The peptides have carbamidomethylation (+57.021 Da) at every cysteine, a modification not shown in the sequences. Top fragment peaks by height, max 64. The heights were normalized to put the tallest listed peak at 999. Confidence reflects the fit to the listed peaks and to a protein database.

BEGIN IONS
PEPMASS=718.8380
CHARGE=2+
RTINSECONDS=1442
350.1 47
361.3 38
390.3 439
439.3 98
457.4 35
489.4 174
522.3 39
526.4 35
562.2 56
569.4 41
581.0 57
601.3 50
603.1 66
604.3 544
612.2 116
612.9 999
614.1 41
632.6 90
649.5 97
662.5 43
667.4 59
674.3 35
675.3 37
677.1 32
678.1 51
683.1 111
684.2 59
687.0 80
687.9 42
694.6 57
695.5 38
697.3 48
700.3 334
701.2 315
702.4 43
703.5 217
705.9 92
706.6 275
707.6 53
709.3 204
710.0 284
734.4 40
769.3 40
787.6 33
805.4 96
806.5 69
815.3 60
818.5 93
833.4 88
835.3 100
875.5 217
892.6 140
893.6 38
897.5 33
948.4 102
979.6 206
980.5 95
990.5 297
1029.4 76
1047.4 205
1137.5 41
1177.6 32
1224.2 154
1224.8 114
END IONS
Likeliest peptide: LVSM(ox)DGDVDVSQR 99%
Explained intensity: 53% | Bond coverage: 10 of 12 | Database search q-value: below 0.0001 | Observed mass: 1435.661 Da | Residues whose order the peaks leave open: S11-R13
Fragment ions: 390.3 y3, 489.4 y4, 604.3 y5, 703.5 y6, 818.5 y7, 875.5 y8, 990.5 y9, 1137.5 y10, 569.4 y10²⁺, 1224.8 y11, 612.9 y11²⁺, 662.5 y12²⁺, 562.2 b5, 734.4 b7, 833.4 b8, 948.4 b9, 1047.4 b10, 601.3 b6-H2O, 815.3 b8-H2O, 1029.4 b10-H2O, 710.0 p-H2O²⁺

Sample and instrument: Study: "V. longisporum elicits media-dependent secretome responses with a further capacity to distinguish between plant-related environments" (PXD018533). Origin (species): Verticillium longisporum. Experimental condition: strain: Vl43; material: culture supernatant (exoproteome); medium: simulated xylem medium; time: 4 days in test medium after 4 days pre-culture. Proteins were proteolysed with trypsin. Fragmentation: CID; instrument: LTQ Orbitrap Velos. Fragment masses are of low resolution, good to about 0.5 m/z.